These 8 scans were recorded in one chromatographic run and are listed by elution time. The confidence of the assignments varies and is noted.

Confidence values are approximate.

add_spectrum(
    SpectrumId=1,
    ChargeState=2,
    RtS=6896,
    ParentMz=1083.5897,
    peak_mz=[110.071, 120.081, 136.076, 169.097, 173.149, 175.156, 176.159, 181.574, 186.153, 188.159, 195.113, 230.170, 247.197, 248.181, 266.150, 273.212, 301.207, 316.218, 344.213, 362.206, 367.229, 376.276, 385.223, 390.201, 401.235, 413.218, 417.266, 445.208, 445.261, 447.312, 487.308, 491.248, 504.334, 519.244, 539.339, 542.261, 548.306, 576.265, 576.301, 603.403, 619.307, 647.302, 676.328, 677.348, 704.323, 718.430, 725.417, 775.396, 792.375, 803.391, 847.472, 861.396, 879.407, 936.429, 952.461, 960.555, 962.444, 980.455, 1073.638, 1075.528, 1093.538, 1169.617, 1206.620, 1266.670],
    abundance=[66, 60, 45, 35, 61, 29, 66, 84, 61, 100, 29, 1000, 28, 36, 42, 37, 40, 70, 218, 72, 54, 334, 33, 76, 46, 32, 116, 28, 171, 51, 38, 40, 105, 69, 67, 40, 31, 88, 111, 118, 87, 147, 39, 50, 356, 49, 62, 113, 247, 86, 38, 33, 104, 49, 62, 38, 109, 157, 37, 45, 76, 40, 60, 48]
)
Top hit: (tmt)-NTMTDSTILLEDVQK(tmt)
P(correct): 99%
Matched peaks: tag ion at 230.17 | y_1+ at 376.28 | b_5+ at 792.38 | b_1+ at 344.21 | b_2+ at 445.26 | b_7+ at 980.46 | y_3+ at 603.40 | a_2+ at 417.27 | b_3+ at 576.30 | b_7-H2O+ at 962.44 | y_2+ at 504.33 | b_6+ at 879.41 | b_8+ at 1093.54 | a_1+ at 316.22 | a_7+ at 952.46 | b_9+ at 1206.62 | b_4+ at 677.35 | y_4+ at 718.43 | b_8-H2O+ at 1075.53 | y_6+ at 960.56 | y_2-NH3+ at 487.31 | y_5+ at 847.47 | y_7+ at 1073.64 | b_6-H2O+ at 861.40 | a_3+ at 548.31

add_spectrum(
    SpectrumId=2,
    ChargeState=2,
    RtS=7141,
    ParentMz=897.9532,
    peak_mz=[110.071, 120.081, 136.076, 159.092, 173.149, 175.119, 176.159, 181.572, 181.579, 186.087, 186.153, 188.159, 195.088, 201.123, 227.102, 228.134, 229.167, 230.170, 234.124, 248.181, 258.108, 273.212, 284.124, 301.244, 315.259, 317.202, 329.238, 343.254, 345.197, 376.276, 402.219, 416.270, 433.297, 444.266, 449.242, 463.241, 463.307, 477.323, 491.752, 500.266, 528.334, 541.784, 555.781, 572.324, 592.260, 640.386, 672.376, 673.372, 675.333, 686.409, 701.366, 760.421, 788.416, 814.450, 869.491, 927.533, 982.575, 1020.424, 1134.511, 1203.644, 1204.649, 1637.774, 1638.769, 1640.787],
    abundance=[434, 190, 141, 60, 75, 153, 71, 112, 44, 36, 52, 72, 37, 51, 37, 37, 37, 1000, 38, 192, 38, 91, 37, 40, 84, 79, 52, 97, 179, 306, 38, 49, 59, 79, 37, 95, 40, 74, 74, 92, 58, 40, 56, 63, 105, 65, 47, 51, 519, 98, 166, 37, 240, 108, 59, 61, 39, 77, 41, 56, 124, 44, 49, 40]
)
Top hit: (tmt)-SC(cam)DGNQELLNFLR
P(correct): 90%
Matched peaks: tag ion at 230.17 | immonium F at 120.08 | y_1+ at 175.12 | b_3+ at 592.26 | b_1+ at 317.20 | b_7+ at 1020.42 | y_10+ at 1203.64 | a_2+ at 449.24

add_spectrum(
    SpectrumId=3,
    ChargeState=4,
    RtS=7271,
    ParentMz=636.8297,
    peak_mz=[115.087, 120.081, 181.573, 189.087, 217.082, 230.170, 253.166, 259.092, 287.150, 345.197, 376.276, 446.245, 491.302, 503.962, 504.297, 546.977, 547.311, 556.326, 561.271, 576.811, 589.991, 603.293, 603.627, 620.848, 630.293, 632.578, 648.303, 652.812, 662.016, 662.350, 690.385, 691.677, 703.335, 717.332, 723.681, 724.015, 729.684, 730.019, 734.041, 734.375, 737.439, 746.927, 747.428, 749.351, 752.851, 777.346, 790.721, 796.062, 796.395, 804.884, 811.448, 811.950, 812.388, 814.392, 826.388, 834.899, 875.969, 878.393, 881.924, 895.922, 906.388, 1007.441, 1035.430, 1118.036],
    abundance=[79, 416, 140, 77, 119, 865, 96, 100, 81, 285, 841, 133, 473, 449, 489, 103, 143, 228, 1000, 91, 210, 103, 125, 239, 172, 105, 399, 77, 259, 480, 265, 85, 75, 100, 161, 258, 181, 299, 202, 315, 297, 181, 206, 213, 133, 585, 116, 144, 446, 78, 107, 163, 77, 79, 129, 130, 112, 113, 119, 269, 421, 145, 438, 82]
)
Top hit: (tmt)-DTDSEEEIREAFRVFDK(tmt)
P(correct): 99%
Matched peaks: b_3+ at 561.27 | tag ion at 230.17 | y_1+ at 376.28 | b_5+ at 777.35 | y_10+++ iso1 at 504.30 | y_14+++ iso1 at 662.35 | y_2+ at 491.30 | y_10+++ at 503.96 | b_7+ at 1035.43 | b_6+ at 906.39 | immonium F at 120.08 | b_4+ at 648.30 | y_16+++ iso1 at 734.38 | y_4+ at 737.44 | b_1+ at 345.20 | b_13-NH3++ at 895.92 | y_9-NH3++ at 690.39 | y_14+++ at 662.02 | b_16+++ iso1 at 724.02 | y_8++ at 620.85 | y_7++ at 556.33 | a_5+ at 749.35 | y_12+++ at 589.99 | y_10-NH3++ iso1 at 747.43 | y_16+++ at 734.04 | y_10-NH3++ at 746.93 | b_4-H2O+ at 630.29 | y_11-NH3++ iso1 at 811.95 | b_16+++ at 723.68 | a_7+ at 1007.44 | y_11+++ iso1 at 547.31 | b_11++ at 752.85 | b_2+ at 446.25 | b_12++ at 826.39 | b_13+++ iso1 at 603.63 | internal TD at 217.08 | a_6+ at 878.39 | y_12-NH3++ at 875.97 | y_11-NH3++ at 811.45 | p-NH3++++ at 632.58 | b_13+++ at 603.29 | y_11+++ at 546.98 | internal EE at 259.09 | b_10++ at 717.33 | b_9++ at 652.81 | internal TD-CO at 189.09

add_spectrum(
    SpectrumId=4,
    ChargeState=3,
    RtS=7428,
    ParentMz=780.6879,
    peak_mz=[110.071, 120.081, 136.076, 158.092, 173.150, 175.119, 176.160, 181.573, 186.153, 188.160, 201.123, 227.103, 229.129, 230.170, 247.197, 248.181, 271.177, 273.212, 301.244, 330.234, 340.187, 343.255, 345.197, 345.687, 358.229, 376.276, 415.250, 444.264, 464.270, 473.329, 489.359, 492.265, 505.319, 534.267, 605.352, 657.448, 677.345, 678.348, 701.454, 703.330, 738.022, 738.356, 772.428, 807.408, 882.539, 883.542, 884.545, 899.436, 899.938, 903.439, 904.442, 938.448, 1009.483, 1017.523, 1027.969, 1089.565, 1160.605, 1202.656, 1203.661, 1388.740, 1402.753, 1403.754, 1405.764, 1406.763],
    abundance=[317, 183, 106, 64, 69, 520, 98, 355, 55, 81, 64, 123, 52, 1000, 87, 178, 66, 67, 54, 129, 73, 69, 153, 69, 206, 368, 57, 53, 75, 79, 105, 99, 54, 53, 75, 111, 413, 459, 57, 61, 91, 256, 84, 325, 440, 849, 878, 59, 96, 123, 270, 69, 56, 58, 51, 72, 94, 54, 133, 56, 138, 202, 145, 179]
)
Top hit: (tmt)-DFLSDMAM(ox)SEVDRFM(ox)ER
P(correct): 90%
Matched peaks: tag ion at 230.17 | y_1+ at 175.12 | b_5+ at 807.41 | immonium F at 120.08 | b_1+ at 345.20 | b_2+ at 492.27 | a_2+ at 464.27 | b_3+ at 605.35 | b_6+ at 938.45 | y_1-NH3+ at 158.09 | b_7+ at 1009.48 | y_4-CH4SO+ at 534.27

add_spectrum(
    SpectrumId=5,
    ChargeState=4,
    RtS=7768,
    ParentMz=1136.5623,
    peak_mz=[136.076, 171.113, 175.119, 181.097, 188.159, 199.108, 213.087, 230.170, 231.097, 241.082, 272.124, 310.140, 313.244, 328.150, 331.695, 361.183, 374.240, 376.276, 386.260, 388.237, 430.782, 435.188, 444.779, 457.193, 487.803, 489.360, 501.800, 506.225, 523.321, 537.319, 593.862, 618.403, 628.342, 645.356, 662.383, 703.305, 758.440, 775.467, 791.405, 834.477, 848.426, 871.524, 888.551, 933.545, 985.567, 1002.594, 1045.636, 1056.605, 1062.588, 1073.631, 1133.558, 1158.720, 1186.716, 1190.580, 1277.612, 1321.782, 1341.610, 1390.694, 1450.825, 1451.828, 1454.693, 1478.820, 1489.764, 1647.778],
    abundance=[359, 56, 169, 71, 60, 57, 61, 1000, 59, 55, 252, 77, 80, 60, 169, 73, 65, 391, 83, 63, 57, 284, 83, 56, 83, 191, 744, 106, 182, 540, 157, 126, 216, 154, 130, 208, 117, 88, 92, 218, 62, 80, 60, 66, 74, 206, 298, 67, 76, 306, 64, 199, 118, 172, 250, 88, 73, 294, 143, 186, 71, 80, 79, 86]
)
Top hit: (tmt)-RFEIINAIYEPTEEEC(cam)EWK(tmt)PDEEDEVSEELK(tmt)
P(correct): 90%
Matched peaks: tag ion at 230.17 | b_6++ at 501.80 | b_7++ at 537.32 | y_1+ at 376.28 | immonium Y at 136.08 | b_7+ at 1073.63 | a_7+ at 1045.64 | y_5+ at 834.48 | b_6+ at 1002.59 | a_8+ at 1158.72 | y_2+ at 489.36 | a_10+ iso1 at 1451.83 | b_3++ at 331.70 | b_8++ at 593.86 | b_3-NH3+ at 645.36 | a_10+ at 1450.83 | b_3+ at 662.38 | y_3+ at 618.40 | b_8+ at 1186.72 | b_4-NH3+ at 758.44 | b_4+ at 775.47 | y_12+ at 1647.78 | b_5++ at 444.78 | b_10+ at 1478.82 | b_5-NH3+ at 871.52 | internal EPT-H2O at 310.14 | y_7+ at 1062.59 | b_6-NH3+ at 985.57 | internal PT-H2O at 181.10 | b_7-NH3+ at 1056.61 | y_6+ at 933.55 | b_4++ at 388.24 | internal PD at 213.09 | b_5+ at 888.55 | internal EPT at 328.15 | internal TE at 231.10 | internal PT at 199.11 | internal EPTE at 457.19 | internal PT-CO at 171.11

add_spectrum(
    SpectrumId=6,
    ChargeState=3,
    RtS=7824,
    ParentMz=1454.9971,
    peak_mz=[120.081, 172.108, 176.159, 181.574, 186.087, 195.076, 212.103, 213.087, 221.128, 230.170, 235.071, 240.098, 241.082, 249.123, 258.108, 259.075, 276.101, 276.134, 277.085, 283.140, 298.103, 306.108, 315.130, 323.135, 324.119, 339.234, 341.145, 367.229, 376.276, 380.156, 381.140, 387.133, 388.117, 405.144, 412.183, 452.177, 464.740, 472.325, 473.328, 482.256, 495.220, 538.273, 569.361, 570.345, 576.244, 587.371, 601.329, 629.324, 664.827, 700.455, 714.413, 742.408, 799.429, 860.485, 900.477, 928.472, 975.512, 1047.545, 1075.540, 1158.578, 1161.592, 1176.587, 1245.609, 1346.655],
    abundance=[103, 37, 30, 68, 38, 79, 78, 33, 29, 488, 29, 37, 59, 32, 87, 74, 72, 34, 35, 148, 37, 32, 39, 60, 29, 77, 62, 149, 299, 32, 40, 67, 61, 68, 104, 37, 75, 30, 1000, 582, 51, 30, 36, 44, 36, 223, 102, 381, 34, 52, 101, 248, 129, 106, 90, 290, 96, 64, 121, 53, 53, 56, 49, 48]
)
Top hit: (tmt)-HDFIGEFTSTFQEM(ox)QEGTANPGQEM(ox)QWDC(cam)INPK(tmt)
P(correct): 90%
Matched peaks: y_2+ at 473.33 | b_2+ at 482.26 | tag ion at 230.17 | b_3+ at 629.32 | y_1+ at 376.28 | b_6+ at 928.47 | b_4+ at 742.41 | y_3+ at 587.37 | b_1+ at 367.23 | internal ANP at 283.14 | b_5+ at 799.43 | b_7+ at 1075.54 | y_5+ at 860.49 | internal PGQE at 412.18 | immonium F at 120.08 | a_3+ at 601.33 | a_4+ at 714.41 | y_6+ at 975.51 | a_6+ at 900.48 | internal QE at 258.11 | internal NP at 212.10 | a_1+ at 339.23 | b_6++ at 464.74 | internal EM(ox)-H2O at 259.08 | internal M(ox)Q at 276.10 | internal QEM(ox) at 405.14 | internal QEM(ox)-H2O at 387.13 | a_7+ at 1047.55 | b_8+ at 1176.59 | b_8-H2O+ at 1158.58 | y_7+ at 1161.59 | y_4+ at 700.46 | b_9-H2O+ at 1245.61 | b_10-H2O+ at 1346.66 | y_3-NH3+ at 570.35 | internal QEG at 315.13 | internal AN at 186.09 | internal QE-H2O at 240.10 | y_3-H2O+ at 569.36 | internal EM(ox) at 277.09 | internal FQ at 276.13 | internal FT at 249.12 | b_7++ at 538.27 | internal FT-CO at 221.13

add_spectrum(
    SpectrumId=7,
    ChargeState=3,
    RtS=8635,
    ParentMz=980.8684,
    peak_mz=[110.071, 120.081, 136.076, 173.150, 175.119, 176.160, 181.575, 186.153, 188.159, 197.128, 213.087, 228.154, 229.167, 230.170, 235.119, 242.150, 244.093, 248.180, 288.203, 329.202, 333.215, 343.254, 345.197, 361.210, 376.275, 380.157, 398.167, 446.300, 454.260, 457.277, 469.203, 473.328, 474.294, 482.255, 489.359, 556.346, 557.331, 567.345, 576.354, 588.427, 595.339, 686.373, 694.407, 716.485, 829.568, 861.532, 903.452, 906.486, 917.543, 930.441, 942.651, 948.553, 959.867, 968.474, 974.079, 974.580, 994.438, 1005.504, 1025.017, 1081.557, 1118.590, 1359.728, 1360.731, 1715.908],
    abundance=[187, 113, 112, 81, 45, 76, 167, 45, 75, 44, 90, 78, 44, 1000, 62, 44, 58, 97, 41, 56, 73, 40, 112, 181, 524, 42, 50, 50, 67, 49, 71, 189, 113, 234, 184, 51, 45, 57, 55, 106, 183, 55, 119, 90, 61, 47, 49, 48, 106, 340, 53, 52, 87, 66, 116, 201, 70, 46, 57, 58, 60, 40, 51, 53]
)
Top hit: (tmt)-MLM(ox)EEDPEK(tmt)YEELLQVIK(tmt)
P(correct): 99%
Matched peaks: tag ion at 230.17 | y_1+ at 376.28 | b_6-CH4SO+ at 930.44 | y_12++ iso1 at 974.58 | y_2+ at 489.36 | b_1+ at 361.21 | y_12++ at 974.08 | b_2+ at 474.29 | immonium Y at 136.08 | y_3+ at 588.43 | y_4+ at 716.49 | a_1+ at 333.22 | b_6+ at 994.44 | y_5+ at 829.57 | b_4-CH4SO+ at 686.37 | y_6+ at 942.65 | a_2+ at 446.30 | internal PEK(tmt)YEE at 1005.50 | b_3-CH4SO+ at 557.33

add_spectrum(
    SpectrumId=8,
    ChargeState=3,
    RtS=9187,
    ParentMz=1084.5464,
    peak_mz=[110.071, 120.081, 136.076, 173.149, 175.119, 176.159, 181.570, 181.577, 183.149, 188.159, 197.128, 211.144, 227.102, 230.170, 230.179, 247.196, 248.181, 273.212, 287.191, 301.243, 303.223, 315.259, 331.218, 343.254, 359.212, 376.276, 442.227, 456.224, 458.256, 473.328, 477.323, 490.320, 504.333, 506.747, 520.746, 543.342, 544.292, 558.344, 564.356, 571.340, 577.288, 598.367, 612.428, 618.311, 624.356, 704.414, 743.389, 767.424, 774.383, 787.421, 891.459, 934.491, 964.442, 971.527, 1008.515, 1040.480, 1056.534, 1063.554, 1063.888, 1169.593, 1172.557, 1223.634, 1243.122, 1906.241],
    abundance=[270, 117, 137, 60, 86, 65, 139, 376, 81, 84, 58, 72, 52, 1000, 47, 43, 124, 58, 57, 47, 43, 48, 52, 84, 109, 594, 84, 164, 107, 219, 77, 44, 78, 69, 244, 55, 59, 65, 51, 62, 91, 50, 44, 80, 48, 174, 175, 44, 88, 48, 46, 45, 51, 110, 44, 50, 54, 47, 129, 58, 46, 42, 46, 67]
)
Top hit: (tmt)-GGNIGDGGGAADRVINQILTEM(ox)DGMSTK(tmt)
P(correct): 50%
Close rivals: (tmt)-GGNIGDGGGAADRVINQILTEMDGM(ox)STK(tmt) [40%]
Matched peaks (first sequence): tag ion at 230.17 | y_1+ at 376.28 | b_6+ at 743.39 | b_3+ at 458.26 | y_2+ at 477.32 | b_4+ at 571.34 | y_19++ at 1169.59 | b_1+ at 287.19 | a_4+ at 543.34 | b_11+ at 1056.53 | y_3+ at 564.36 | b_17++ at 891.46

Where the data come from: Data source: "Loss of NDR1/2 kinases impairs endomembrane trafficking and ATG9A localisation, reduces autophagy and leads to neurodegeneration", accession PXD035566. Species of origin: Mus musculus. Sample conditions: strain: C57BL/6J background; material: hippocampus; time: postnatal day 20; extract: total proteome (phospho-enrichment flow-through), high-pH reversed-phase fraction; tmt mix: 5 control and 5 Ndr1/2 double knockout hippocampi; fraction: high-pH fraction 4. Digestion was done with trypsin. The mass spectrometer used was Orbitrap Eclipse, with HCD as the fragmentation method.